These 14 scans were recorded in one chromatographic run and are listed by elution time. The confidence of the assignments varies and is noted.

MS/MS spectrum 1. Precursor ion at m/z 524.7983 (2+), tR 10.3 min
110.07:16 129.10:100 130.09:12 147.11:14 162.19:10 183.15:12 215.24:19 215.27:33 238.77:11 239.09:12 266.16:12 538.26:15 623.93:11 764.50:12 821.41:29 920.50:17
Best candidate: KVSAHELHK
ID confidence: probable, 90%
Precursor error: -0.5 ppm
Cleavages seen: 3 of 8
Source protein: Putative acyl-[acyl-carrier-protein] desaturase DesA1 (desA1, P9WNZ7)
Location: 320-328
Protein's organism: Mycobacterium tuberculosis
Labelled peaks: 129.10: y1-H2O, 821.41: y7, 920.50: y8, 110.07: imm H, 147.11: y1, 130.09: y1-NH3, 266.16: y2-H2O

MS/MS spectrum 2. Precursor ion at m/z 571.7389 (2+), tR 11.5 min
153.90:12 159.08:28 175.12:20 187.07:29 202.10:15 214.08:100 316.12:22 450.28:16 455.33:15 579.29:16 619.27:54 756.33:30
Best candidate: DAEAHAEEDR
ID confidence: secure, 99%
Precursor error: -0.3 ppm
Cleavages seen: 5 of 9
Source protein: Chaperone protein DnaK (dnaK, P9WMJ9)
Location: 492-501
Protein's organism: Mycobacterium tuberculosis
Labelled peaks: 619.27: y5, 756.33: y6, 187.07: b2, 159.08: a2, 316.12: b3, 175.12: y1

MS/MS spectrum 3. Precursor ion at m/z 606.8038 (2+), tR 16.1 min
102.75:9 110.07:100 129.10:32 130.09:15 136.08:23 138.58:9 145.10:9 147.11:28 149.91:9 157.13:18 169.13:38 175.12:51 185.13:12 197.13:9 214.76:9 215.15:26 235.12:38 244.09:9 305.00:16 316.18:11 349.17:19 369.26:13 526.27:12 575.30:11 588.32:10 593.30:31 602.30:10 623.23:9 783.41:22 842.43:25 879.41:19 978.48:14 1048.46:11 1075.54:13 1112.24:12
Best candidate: HPVTGQPFSDK
ID confidence: secure, 99%
Precursor error: -0.4 ppm
Cleavages seen: 6 of 10
Labelled peaks: 110.07: imm H, 235.12: b2, 169.13: int PV-CO, 129.10: y1-H2O, 593.30: y5, 147.11: y1, 879.41: y8, 349.17: y3, 130.09: y1-NH3, 978.48: y9, 1075.54: y10, 316.18: b3-H2O, 602.30: b6-H2O, 197.13: int PV

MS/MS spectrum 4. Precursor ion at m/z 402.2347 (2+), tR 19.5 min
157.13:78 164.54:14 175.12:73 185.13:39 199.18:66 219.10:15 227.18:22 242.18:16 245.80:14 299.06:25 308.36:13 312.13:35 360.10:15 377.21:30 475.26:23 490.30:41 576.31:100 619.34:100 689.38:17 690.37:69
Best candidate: LAELTTR
ID confidence: secure, 99%
Precursor error: -0.0 ppm
Cleavages seen: 5 of 6
Source protein: Chaperone protein ClpB (clpB, P9WPD1)
Location: 456-462
Protein's organism: Mycobacterium tuberculosis
Labelled peaks: 619.34: y5, 157.13: a2, 175.12: y1, 690.37: y6, 490.30: y4, 185.13: b2, 377.21: y3

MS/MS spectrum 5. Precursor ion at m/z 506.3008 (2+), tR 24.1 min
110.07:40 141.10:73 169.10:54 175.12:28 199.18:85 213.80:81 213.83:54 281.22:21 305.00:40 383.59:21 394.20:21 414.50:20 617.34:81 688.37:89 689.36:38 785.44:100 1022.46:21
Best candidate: LIPAGTGINR
ID confidence: probable, 90%
Precursor error: -0.2 ppm
Cleavages seen: 4 of 9
Source protein: DNA-directed RNA polymerase subunit beta' (rpoC, P9WGY7)
Location: 1257-1266
Protein's organism: Mycobacterium tuberculosis
Labelled peaks: 785.44: y8, 688.37: y7, 199.18: a2, 617.34: y6, 141.10: int PA-CO, 169.10: int PA, 175.12: y1

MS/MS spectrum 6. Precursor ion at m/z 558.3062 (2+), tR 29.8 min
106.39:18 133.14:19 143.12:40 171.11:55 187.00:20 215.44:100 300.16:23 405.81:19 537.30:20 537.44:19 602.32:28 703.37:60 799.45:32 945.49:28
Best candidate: VAELTADLQR
ID confidence: probable, 90%
Precursor error: -0.3 ppm
Cleavages seen: 4 of 9
Source protein: Protein GrpE (grpE, P9WMT5)
Location: 55-64
Protein's organism: Mycobacterium tuberculosis
Labelled peaks: 703.37: y6, 171.11: b2, 143.12: a2, 799.45: y7-NH3, 602.32: y5, 945.49: y8, 300.16: b3

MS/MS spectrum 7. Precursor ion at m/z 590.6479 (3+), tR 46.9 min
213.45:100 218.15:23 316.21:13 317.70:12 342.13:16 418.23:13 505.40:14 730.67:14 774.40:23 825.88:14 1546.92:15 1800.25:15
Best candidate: VPEDTLNKVDAAVAEAK
ID confidence: uncertain, 60%
Labelled peaks: 218.15: y2, 774.40: y8, 418.23: y4

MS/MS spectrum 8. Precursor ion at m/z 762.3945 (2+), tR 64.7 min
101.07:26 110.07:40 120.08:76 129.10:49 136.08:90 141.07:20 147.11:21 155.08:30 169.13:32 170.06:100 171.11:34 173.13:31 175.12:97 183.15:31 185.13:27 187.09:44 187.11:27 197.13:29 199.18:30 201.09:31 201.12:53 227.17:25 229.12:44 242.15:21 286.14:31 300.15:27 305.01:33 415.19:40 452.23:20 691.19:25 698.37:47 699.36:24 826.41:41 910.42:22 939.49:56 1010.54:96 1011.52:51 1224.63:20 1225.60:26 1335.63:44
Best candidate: ADLDVALQFVNYR
ID confidence: secure, 98%
Precursor error: -2.3 ppm
Cleavages seen: 6 of 12
Source protein: Nucleotide-binding protein Rv0566c (Rv0566c, P9WFK9)
Location: 151-163
Protein's organism: Mycobacterium tuberculosis
Labelled peaks: 175.12: y1, 1010.54: y8, 136.08: imm Y, 120.08: imm F, 939.49: y7, 698.37: b7, 826.41: y6, 415.19: b4, 286.14: int DVA, 300.15: b3, 101.07: imm Q, 1224.63: y10

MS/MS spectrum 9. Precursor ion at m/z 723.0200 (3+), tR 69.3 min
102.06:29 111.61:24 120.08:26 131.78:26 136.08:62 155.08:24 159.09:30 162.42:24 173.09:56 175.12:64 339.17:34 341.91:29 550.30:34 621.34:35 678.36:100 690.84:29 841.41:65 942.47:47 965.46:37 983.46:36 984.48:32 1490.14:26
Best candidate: EAPDRVWELETYGALFDR
ID confidence: probable, 90%
Precursor error: -0.0 ppm
Cleavages seen: 7 of 17
Labelled peaks: 678.36: y6, 841.41: y7, 175.12: y1, 136.08: imm Y, 173.09: a2, 942.47: y8, 965.46: b8-H2O, 983.46: b8, 621.34: y5, 550.30: y4, 159.09: imm W, 102.06: a1, 120.08: imm F

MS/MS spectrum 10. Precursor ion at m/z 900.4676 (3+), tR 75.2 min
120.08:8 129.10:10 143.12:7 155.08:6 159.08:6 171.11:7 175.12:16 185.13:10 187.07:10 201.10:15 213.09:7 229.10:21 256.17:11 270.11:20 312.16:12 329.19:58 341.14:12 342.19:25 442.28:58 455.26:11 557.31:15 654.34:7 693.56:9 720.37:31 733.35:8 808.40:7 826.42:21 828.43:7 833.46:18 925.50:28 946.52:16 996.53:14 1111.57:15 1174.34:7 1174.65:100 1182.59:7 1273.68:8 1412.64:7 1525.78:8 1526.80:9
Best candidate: GLQAHFTAVADATELPMLLYDIPGR
ID confidence: secure, 99%
Precursor error: +0.8 ppm
Cleavages seen: 15 of 24
Source protein: 4-hydroxy-tetrahydrodipicolinate synthase (dapA, P9WP25)
Location: 124-148
Protein's organism: Mycobacterium tuberculosis
Labelled peaks: 442.28: y4, 329.19: y3, 720.37: y6, 925.50: b9, 229.10: int PM, 826.42: b8, 833.46: y7, 175.12: y1, 946.52: y8, 557.31: y5, 201.10: int PM-CO, 1111.57: b11, 996.53: b10, 312.16: y3-NH3, 187.07: int AD, 120.08: imm F, 1525.78: b15, 1182.59: b12, 654.34: b6, 171.11: b2, 808.40: b8-H2O, 143.12: a2, 155.08: int PG, 159.08: int AD-CO

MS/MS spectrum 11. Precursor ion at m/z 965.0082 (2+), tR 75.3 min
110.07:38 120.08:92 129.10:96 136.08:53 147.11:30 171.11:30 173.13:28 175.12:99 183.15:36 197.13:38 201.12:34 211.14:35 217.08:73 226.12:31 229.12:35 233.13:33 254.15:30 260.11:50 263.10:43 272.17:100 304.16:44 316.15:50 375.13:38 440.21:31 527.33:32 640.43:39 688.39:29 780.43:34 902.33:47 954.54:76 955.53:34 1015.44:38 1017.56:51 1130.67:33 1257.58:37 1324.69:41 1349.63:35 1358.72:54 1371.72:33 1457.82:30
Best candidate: DFAASIDAALGAADLPGVVR
ID confidence: probable, 90%
Precursor error: +0.8 ppm
Cleavages seen: 5 of 19
Labelled peaks: 175.12: y1, 120.08: imm F, 954.54: y10, 316.15: int SID, 263.10: b2, 640.43: y6, 527.33: y5

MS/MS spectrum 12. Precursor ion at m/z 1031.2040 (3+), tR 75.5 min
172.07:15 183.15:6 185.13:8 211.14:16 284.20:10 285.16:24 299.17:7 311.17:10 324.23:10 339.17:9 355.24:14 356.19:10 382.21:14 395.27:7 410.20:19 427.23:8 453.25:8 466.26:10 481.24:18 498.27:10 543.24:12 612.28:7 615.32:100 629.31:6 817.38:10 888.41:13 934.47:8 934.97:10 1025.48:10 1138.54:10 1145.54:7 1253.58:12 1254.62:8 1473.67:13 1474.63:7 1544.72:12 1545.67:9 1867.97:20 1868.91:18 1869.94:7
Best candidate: GNLAAAMQGLLALPLLAGYDIHASDPQSAGR
ID confidence: secure, 99%
Precursor error: -0.6 ppm
Cleavages seen: 15 of 30
Source protein: Proteasome subunit beta (prcB, P9WHT9)
Location: 146-176
Protein's organism: Mycobacterium tuberculosis
Labelled peaks: 615.32: y6, 285.16: b3, 410.20: b5-NH3, 481.24: b6-NH3, 211.14: int LP, 172.07: b2, 1473.67: y14, 888.41: y9, 1253.58: y12, 1544.72: y15, 498.27: b6, 1025.48: y10, 934.97: y18(2+) iso1, 1138.54: y11, 324.23: int LPL, 817.38: y8, 356.19: b4, 284.20: int GLL, 339.17: b4-NH3, 427.23: b5, 934.47: y18(2+), 185.13: int LA, 612.28: b7-NH3, 299.17: int NLA, 183.15: int LP-CO, 629.31: b7

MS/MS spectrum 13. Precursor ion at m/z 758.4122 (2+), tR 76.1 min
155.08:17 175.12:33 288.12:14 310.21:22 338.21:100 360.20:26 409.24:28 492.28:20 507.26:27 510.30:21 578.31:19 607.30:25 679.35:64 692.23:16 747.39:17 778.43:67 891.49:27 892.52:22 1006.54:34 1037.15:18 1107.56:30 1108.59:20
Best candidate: (-17.03)-QILATDIVTAFGQR
ID confidence: secure, 99%
Precursor error: +0.4 ppm
Cleavages seen: 10 of 13
Source protein: Phenolphthiocerol/phthiocerol polyketide synthase subunit E (ppsE, P9WQE1)
Location: 1162-1175
Protein's organism: Mycobacterium tuberculosis
Labelled peaks: 338.21: b3, 778.43: y7, 679.35: y6, 1006.54: y9, 175.12: y1, 1107.56: y10, 409.24: b4, 891.49: y8, 507.26: y4, 360.20: y3, 607.30: b6-H2O, 310.21: a3, 510.30: b5, 492.28: b5-H2O, 578.31: y5

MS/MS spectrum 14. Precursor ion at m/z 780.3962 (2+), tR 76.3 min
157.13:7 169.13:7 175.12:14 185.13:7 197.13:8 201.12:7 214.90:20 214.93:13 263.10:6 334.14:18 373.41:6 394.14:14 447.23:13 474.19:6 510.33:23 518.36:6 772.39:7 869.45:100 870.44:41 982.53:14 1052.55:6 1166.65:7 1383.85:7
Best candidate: MDFALLPPEVNSAR
ID confidence: probable, 90%
Precursor error: -2.3 ppm
Cleavages seen: 6 of 13
Source protein: Transporter PPE51 (PPE51, P9WHY3)
Location: 1-14
Protein's organism: Mycobacterium tuberculosis
Labelled peaks: 869.45: y8, 334.14: int DFA, 175.12: y1, 394.14: b3, 982.53: y9, 447.23: y4, 772.39: y7, 185.13: int AL, 157.13: int AL-CO, 1166.65: y11, 263.10: int DF

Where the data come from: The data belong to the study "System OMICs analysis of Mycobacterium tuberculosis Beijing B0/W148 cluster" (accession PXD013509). The origin of the sample is Mycobacterium tuberculosis. Proteogenomic and multi-omics characterisation of Mycobacterium tuberculosis strain RUS_B0, a representative of the Beijing B0/W148 cluster, compared with reference strain H37Rv. Label-free proteomics of cultured cells was combined with genome and RNA-seq data to find expression differences, correct gene start sites and identify new genes; the H37Rv proteome came from a separate dataset. Proteins were subjected to digestion with trypsin. For these measurements the instrument was Q Exactive.